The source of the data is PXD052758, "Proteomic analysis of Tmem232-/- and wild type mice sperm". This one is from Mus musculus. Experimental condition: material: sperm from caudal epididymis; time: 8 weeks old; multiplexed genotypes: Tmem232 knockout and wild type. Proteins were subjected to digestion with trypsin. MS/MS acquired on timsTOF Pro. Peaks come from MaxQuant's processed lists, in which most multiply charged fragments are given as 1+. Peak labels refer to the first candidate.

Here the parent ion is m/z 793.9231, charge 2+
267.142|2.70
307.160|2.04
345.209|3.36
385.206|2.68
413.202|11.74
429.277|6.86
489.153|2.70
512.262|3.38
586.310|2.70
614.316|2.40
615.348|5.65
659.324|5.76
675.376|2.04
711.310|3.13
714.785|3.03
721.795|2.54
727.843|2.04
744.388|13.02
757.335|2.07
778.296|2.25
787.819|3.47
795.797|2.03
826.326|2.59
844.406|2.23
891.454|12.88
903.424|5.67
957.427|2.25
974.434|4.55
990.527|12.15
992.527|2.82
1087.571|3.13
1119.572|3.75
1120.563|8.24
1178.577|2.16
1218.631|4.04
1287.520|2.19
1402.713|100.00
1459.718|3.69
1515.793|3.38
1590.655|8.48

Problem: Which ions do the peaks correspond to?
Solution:
int. PSVE: 413.202
y4+: 429.277
y6+: 615.348
y7+: 744.388
y8+: 891.454
y9+: 990.527
y10+: 1119.572
y11+: 1218.631
y13+: 1402.713
y14+: 1515.793

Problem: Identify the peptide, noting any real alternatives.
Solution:
- AIPSVEVFEGEPGKK [99%]

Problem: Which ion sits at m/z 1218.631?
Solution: The annotation at m/z 1218.631 is y11+, which stands for the last 11 residues (VEVFEGEPGKK), charge 1+.

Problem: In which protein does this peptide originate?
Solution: Peroxiredoxin-5, mitochondrial (Prdx5, P99029), residues 57 to 71.

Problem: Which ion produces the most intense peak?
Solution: The m/z 1402.713 peak is y13+, meaning the last 13 residues (PSVEVFEGEPGKK), charge 1+.

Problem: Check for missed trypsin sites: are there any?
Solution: 1 (after K14).